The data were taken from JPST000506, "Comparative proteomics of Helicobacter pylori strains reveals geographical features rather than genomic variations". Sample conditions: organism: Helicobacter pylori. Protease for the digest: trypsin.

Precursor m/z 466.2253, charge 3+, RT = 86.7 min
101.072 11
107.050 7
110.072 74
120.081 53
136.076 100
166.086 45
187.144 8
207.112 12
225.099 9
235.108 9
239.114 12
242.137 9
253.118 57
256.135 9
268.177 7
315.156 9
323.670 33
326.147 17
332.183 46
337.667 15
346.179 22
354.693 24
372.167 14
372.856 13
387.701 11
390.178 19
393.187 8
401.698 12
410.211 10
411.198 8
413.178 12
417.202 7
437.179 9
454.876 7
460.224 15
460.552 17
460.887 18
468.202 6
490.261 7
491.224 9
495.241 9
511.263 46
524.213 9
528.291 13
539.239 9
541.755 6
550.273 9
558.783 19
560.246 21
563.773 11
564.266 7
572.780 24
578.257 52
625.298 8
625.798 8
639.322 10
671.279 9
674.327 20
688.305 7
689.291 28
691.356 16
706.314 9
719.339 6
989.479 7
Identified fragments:
- y1, 166.086
- y2, 253.118
- y3, 390.178
- y4, 491.224
- y5, 578.257
- y6, 706.314
- b4, 528.291
- b5, 691.356
- b5++, 346.179
- b6++, 410.211
- b9++, 572.780
- y2-H2O, 235.108
- y3-H2O, 372.167
- y5-H2O, 560.246
- y6-H2O, 688.305
- y6-NH3, 689.291
- b2-NH3, 268.177
- b4-NH3, 511.263
- b4-NH3++, 256.135
- b5-NH3, 674.327
- b5-NH3++, 337.667
- b6-NH3++, 401.698
- b8-H2O, 989.479
- b8-H2O++, 495.241
- b9-H2O++, 563.773
- b9-NH3++, 564.266
- precursor-H2O+++, 460.224
- precursor-NH3+++, 460.552
- internal HS, 225.099
- internal TH, 239.114
- internal STH, 326.147
- internal STHS, 413.178
- Imm-Q, 101.072
- Imm-H, 110.072
- Imm-F, 120.081
- Imm-Y, 136.076
- precursor-NH3+++ isotope, 460.887
Best candidate: KRENYQSTHSF (99%)
Bond coverage: 7 of 10 | Protein: Hydrogenase/urease maturation factor HypB (hypB, O25560) | Protein positions: 232-242 | Precursor neutral mass: 1395.654 Da | Stretches of unproven order: K1-N4